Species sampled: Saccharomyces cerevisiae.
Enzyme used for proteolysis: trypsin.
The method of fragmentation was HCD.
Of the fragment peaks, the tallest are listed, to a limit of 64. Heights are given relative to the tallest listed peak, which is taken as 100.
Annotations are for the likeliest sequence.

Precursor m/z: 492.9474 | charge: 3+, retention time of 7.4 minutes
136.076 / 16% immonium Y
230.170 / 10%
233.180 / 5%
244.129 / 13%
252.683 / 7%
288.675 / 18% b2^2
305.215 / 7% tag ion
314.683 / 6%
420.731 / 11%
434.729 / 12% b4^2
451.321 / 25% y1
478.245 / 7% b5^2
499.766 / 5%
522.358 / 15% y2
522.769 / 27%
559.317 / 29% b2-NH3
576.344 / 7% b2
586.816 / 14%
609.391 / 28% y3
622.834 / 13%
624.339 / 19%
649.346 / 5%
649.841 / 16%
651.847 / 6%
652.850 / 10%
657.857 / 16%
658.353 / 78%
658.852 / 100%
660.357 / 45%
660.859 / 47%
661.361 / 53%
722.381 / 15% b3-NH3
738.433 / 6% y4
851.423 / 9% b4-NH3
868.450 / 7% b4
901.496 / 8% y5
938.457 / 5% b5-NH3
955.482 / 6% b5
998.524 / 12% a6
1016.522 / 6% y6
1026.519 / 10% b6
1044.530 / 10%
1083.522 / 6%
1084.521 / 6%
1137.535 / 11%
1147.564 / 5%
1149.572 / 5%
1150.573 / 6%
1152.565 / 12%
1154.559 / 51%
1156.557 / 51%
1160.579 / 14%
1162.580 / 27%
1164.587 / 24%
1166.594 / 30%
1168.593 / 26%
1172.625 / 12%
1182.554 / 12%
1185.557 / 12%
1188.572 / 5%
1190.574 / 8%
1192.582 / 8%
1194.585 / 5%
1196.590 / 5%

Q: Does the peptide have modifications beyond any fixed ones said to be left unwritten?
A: Yes, the following: a TMTpro tag on the N-terminus and a TMTpro tag on K7.

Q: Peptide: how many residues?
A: Number of residues: 7.

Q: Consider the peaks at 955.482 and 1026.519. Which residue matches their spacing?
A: The residue matching the gap of 71.037 is alanine (A), residue mass 71.037.

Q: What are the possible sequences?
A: {"(tmtpro)-RDYESAK(tmtpro)": 0.99}

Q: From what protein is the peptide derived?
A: Small glutamine-rich tetratricopeptide repeat-containing protein 2 (SGT2, Q12118), residues 210 to 216.